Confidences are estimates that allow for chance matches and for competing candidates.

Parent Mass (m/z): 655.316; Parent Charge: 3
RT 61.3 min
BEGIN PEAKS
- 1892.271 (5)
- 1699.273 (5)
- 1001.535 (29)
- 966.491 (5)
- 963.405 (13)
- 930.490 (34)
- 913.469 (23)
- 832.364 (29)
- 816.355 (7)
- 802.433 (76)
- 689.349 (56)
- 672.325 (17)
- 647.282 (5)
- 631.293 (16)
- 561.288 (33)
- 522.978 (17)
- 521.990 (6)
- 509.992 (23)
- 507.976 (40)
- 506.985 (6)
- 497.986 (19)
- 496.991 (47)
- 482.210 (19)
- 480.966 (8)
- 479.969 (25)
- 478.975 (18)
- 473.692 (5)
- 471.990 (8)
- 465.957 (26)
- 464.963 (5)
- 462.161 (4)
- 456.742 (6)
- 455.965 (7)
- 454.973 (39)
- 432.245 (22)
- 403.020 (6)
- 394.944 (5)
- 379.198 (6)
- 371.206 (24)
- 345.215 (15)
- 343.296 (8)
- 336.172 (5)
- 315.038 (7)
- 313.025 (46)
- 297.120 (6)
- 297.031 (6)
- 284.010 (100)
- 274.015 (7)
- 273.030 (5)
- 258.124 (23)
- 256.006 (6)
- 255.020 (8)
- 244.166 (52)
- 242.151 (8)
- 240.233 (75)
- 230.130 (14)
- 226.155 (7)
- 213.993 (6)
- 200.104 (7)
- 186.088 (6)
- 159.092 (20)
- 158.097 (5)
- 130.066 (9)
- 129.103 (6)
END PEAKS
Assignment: WALM[Oxidation]EGQMAQLQESTPK
Estimated confidence: very likely
Other candidates: WALMEGQM[Oxidation]AQLQESTPK [long shot]
Modifications: oxidation on M4; Molecular formula: C84H134N22O28S2; Calculated monoisotopic mass: 1962.9179 Da; Share of listed intensity explained: 44%; Cleavages seen: 12 of 16; From protein: Protein FAM234B (FAM234B, A2RU67); Location: 584-600; Species: Homo sapiens; Order not fixed by the main ion series: W1-A2, M4-E5, G6-Q7, P16-K17
Labelled peaks (best match): 129.103 = y1-18, 159.092 = imm W, 186.088 = internal GQ, 200.104 = internal AQ, 226.155 = y2-18, 230.130 = a2, 242.151 = internal QL, 244.166 = y2, 258.124 = b2, 336.172 = y6-18^2, 345.215 = y3, 371.206 = b3, 432.245 = y4, 456.742 = y8-18^2, 561.288 = y5, 647.282 = b5, 672.325 = y6-17, 689.349 = y6, 802.433 = y7, 832.364 = b7, 913.469 = y8-17, 930.490 = y8, 963.405 = b8, 1001.535 = y9

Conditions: The sample originates from Homo sapiens. Proteins were digested with trypsin. How were the ions fragmented? By HCD.